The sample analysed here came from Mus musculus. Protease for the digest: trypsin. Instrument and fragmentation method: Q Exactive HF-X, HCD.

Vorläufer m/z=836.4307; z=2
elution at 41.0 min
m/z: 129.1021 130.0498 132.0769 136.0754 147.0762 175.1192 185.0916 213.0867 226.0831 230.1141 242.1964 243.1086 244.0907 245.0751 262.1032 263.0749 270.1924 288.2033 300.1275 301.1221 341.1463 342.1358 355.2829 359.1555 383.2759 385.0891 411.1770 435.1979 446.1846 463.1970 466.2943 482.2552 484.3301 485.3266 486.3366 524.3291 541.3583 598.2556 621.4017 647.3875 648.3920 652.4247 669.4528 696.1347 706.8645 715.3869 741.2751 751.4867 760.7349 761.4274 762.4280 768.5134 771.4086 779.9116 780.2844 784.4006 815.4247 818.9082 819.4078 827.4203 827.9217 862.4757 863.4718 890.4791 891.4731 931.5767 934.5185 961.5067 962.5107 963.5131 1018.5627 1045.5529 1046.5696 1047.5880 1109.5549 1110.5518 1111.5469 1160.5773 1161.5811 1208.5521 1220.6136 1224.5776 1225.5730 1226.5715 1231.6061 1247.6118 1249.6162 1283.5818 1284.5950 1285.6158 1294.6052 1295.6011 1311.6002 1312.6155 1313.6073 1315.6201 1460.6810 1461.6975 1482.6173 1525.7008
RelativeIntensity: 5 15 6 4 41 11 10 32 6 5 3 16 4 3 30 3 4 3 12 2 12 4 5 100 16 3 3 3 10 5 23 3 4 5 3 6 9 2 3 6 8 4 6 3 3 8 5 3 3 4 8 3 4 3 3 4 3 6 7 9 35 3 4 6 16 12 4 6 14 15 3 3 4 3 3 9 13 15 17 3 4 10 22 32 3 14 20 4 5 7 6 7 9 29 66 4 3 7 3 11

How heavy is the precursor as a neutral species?
It is 1670.847 Da, since (m/z − 1.00728) × 2 gives that value.

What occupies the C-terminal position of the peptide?
Arginine [R].

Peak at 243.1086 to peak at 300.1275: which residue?
For a gap of 57.0189, the match is glycine (G), with residue mass 57.0215.

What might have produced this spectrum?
{"NQGYYDYVKPRLR": "firm"}

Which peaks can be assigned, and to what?
y1 +R at 175.1192, y2 +L at 288.2033, y4 +PR at 541.3583, y5 +K at 669.4528, y6 +V at 768.5134, y7 +Y at 931.5767, y7++ at 466.2943, y11++ at 715.3869, b2 +NQ at 243.1086, b3 +G at 300.1275, b4 +Y at 463.1970, b6 +YD at 741.2751, y4-NH3 at 524.3291, y5-NH3 at 652.4247, y6-NH3 at 751.4867, y11-NH3++ at 706.8645, b2-NH3 at 226.0831, a4 at 435.1979, precursor-H2O++ at 827.4203, precursor-NH3++ at 827.9217, imm. Y at 136.0754
Likely co-fragmented peptide: RIITYNEAM(+15.99)DSPDQ, charge 2, m/z 834.88; its peaks: y1 at 147.0762, y2 at 262.1032, b2 at 270.1924, y3 at 359.1555, b3 at 383.2759, y4 at 446.1846, b5 at 647.3875, b6 at 761.4274, b7 at 890.4791, b8 at 961.5067